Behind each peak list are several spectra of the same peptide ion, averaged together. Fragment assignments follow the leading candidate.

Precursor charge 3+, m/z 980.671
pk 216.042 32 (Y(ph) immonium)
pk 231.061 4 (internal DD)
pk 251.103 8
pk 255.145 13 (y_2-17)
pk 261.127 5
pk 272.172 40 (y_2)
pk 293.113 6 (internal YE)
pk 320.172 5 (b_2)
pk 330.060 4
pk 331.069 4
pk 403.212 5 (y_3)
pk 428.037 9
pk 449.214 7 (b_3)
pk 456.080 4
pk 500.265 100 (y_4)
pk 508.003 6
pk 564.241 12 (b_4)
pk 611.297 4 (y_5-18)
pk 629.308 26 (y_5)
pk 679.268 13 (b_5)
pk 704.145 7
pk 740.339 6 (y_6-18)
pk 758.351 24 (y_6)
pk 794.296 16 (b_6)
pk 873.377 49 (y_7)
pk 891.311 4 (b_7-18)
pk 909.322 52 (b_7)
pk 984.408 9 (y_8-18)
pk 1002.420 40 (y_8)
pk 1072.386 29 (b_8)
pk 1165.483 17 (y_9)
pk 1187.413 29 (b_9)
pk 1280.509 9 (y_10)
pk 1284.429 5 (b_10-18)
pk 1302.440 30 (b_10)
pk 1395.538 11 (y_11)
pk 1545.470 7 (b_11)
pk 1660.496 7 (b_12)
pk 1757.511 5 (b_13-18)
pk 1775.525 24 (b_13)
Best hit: RYEDDDDYDDY[Phospho]DDYEDEEPMPR
P(correct): 0.99
PTMs: phosphorylation on Y11 | Calculated mass: 2938.9913 Da | Intensity explained: 93% | Protein: Penicillin-binding protein 1B (mrcB, P02919) | Position in protein: 27-48 | Organism: Escherichia coli

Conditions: The sample was taken from Escherichia coli. Fragmentation type: HCD.